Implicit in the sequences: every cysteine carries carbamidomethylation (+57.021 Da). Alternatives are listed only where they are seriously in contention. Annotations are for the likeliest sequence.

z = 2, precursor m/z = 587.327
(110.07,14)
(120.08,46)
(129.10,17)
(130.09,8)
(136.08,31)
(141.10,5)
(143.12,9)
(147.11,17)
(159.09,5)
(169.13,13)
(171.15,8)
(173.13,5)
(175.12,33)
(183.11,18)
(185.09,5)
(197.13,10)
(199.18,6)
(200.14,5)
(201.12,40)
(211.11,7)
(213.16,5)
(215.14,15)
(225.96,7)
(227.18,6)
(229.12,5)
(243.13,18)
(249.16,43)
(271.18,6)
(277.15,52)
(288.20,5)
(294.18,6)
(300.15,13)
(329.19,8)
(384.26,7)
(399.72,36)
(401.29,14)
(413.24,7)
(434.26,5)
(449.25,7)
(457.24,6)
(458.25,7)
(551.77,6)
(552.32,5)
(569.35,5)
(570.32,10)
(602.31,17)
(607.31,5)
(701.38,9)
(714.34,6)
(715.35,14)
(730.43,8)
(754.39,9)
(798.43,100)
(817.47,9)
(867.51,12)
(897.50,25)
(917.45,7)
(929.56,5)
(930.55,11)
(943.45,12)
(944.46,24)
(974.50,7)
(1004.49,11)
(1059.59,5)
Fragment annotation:
mz,ion
175.12,y1+ +R
329.19,y3+ +PG
602.31,y5+ +CL
701.38,y6+ +V
798.43,y7+ +P
399.72,y7++
897.50,y8+ +V
449.25,y8++
277.15,b2+ +YI
249.16,a2+
169.13,int(VP-CO)
197.13,int(VP)
213.16,int(IV)
136.08,Y immonium
Best match: YIVPVCLPGR, 0.99
Formula: C54H88N14O13S | Monoisotopic mass: 1172.6376 Da | Bonds covered: 6 of 9 | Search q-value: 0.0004 | Protein match: Vitamin K-dependent protein C (proca, A0A8D3D1Q5) | Order not fixed by the main ion series: Y1-I2, C6-L7, P8-G9

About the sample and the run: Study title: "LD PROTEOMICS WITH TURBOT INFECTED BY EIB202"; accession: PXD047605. Sampled organism(s): Scophthalmus maximus. Sample details: material: liver lipid droplets; time: 48 hours post-injection; treatment: PBS injection (control). The digesting enzyme was trypsin. Fragmentation by HCD; spectra measured on Q Exactive HF.